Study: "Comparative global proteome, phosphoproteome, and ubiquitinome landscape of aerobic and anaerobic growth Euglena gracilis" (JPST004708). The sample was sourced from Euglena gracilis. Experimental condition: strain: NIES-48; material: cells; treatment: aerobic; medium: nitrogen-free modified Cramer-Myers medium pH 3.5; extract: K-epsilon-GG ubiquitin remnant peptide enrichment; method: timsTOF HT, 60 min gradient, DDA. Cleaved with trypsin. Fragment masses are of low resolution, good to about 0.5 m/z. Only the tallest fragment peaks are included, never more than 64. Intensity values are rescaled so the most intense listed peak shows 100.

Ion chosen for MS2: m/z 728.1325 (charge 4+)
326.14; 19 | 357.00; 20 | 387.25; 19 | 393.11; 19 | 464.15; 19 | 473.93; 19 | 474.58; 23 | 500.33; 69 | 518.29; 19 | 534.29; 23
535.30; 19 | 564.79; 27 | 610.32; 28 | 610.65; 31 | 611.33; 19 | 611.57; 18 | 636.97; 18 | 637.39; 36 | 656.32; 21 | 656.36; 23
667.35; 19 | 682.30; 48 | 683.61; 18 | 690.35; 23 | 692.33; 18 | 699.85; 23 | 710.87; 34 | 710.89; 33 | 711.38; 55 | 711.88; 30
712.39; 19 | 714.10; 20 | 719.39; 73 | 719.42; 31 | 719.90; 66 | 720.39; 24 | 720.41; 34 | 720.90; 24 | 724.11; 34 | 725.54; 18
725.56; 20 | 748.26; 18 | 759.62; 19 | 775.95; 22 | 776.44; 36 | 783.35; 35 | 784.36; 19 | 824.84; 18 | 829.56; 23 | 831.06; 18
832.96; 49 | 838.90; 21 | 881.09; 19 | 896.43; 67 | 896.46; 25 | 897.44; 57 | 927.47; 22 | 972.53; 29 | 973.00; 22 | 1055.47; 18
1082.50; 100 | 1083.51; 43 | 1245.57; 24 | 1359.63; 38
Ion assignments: {"y3": 387.25, "y4": 500.33, "y5": 637.39, "y9²⁺": 534.29, "y11²⁺": 719.39, "y12²⁺": 776.44, "y13²⁺": 832.96, "y14³⁺": 610.32, "b6": 682.30, "b7": 783.35, "b8": 896.43, "b10": 1082.50, "b11": 1245.57, "b12": 1359.63, "a3": 326.14, "b7+i": 784.36, "b10+i": 1083.51}
Proposed peptide: [Gln->pyro-Glu]-QLEDGRTLADYNIQK[GG]ESTLHLVLR (0.99)
Modifications: cyclisation to pyroglutamate on the N-terminus and a diglycine remnant of ubiquitin on K15
Elemental formula: C126H205N37O42
Precursor error: -1.2 ppm
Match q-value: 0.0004
Protein: Ubiquitin-ribosomal protein eL40 fusion protein (A0A7L5NVQ0)
Residues: 49-72
Neutral mass: 2908.501 Da